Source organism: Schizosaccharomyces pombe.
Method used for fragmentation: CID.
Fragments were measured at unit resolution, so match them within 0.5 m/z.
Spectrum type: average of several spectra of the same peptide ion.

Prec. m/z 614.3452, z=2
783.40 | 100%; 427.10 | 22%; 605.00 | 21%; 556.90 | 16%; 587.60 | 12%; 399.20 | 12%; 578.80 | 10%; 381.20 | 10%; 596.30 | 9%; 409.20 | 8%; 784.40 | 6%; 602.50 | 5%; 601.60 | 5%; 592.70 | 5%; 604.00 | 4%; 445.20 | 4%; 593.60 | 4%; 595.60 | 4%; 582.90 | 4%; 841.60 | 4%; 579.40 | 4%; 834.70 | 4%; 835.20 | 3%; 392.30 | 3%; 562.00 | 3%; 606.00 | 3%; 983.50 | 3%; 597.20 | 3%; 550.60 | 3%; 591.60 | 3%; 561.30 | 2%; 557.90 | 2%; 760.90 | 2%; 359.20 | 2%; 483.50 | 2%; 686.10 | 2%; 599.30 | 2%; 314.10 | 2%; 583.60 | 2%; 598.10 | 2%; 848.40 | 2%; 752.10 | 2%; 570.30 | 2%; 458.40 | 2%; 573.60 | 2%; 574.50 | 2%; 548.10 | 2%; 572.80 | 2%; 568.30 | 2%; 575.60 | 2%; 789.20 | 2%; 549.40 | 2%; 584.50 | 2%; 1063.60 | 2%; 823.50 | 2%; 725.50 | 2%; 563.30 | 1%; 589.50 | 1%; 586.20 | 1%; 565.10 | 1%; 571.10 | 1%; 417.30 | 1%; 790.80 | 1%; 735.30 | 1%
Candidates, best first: {"EDSIPEVVIVK": "99%"}
Modifications: none
Molecular formula: C55H94N12O19
Monoisotopic mass: 1226.6758 Da
Intensity explained: 46%
Residues the ladder does not order: E1-D2, S3-I4, P5-V8, I9-K11
Annotation:
- b3-H2O, 314.10
- y3, 359.20
- y7++, 392.30
- b4-H2O, 427.10
- b4, 445.20
- precursor-H2O++, 605.00
- y7, 783.40
- y7 isotope, 784.40
- y9, 983.50